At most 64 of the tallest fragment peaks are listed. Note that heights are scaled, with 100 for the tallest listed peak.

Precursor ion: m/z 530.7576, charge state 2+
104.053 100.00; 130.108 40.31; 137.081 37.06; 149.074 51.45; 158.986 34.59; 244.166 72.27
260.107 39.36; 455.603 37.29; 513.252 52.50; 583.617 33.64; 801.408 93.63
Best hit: MQNTNDIPK
Assignment confidence: 0.90
Modified residues: none; Monoisotopic mass: 1059.5019 Da; Intensity explained: 52%; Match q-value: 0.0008; Protein match: pyridoxal kinase (CPZ25_004070, A0A4P9C5A3); Residues: 1-9; Observed mass: 1059.501 Da
Labelled peaks:
M immonium: 104.053
y2: 244.166
b2: 260.107
y7: 801.408

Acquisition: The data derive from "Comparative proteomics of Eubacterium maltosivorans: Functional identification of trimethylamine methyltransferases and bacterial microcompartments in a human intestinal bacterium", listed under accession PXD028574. The biological material was derived from Eubacterium maltosivorans. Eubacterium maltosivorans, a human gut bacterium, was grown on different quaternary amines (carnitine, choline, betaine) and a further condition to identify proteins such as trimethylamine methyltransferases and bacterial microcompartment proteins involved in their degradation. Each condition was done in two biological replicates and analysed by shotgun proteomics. Sample conditions: material: cells; medium: basal medium with 2.5 g/L peptone and 2.5 g/L yeast extract; time: late exponential phase. Proteins were cut into peptides with trypsin. How were the spectra acquired? On Orbitrap Exploris 480, using HCD.